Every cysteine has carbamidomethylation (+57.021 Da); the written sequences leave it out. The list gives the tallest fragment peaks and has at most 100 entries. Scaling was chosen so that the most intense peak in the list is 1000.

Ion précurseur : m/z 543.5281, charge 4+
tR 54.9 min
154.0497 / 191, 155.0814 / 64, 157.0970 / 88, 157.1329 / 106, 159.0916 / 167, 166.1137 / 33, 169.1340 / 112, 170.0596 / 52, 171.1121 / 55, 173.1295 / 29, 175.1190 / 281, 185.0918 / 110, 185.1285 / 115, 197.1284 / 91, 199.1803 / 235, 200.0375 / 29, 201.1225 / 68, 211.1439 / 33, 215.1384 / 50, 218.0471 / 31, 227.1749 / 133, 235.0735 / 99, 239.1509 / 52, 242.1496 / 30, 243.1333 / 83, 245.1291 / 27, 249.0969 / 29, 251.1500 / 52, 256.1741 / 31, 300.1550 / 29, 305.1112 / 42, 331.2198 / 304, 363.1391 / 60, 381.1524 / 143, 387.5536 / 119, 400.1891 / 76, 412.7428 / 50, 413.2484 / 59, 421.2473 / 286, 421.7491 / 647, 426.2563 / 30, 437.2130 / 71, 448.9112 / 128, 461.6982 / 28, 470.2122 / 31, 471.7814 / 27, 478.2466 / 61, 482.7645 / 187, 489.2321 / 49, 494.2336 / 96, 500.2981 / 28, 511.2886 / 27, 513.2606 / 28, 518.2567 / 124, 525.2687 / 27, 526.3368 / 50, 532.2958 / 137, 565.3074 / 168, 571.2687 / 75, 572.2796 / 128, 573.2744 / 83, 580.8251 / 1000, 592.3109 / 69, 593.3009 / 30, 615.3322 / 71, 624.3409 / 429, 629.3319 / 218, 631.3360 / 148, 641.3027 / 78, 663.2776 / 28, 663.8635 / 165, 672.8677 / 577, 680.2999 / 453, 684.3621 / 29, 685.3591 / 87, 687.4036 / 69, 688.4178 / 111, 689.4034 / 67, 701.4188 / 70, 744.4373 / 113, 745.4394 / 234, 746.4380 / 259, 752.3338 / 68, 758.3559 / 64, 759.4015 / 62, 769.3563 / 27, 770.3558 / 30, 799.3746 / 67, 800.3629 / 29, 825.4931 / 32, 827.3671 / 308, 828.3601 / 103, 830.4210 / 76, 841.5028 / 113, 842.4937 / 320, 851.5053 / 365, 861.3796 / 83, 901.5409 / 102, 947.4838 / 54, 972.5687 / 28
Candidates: {"NEHLADFPSPVYELIDRR": "99%"}
Mods: none
Calculated mass: 2170.0807 Da
Share of listed intensity explained: 40%
Bond coverage: 10 of 17
Protein: GH18 domain-containing protein (PSYICH_LOCUS14919, A0A9P0D8C6)
Species: Psylliodes chrysocephalus
Observed mass: 2170.083 Da
Order not fixed by the main ion series: N1-H3, A5-D6, Y12-D16
Identified fragments: {"166.1137": "y2^2+", "175.1190": "y1", "300.1550": "internal-LAD", "331.2198": "y2", "363.1391": "b3-H2O", "381.1524": "b3", "387.5536": "y9^3+", "437.2130": "internal-HLAD", "448.9112": "y11^3+", "482.7645": "y7^2+", "489.2321": "internal-PVYE", "494.2336": "b4", "532.2958": "y8^2+", "580.8251": "y9^2+", "615.3322": "y10-H2O^2+", "624.3409": "y10^2+", "663.2776": "b6-NH3", "663.8635": "y11-H2O^2+", "672.8677": "y11^2+", "680.2999": "b6", "799.3746": "a7", "827.3671": "b7", "830.4210": "y14-H2O^2+"}

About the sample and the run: Source species: Psylliodes chrysocephalus. The sample: material: whole body, adult females (pool of 4). The peptides come from proteins digested with trypsin. Tandem mass spectra were obtained on Q Exactive by means of HCD fragmentation.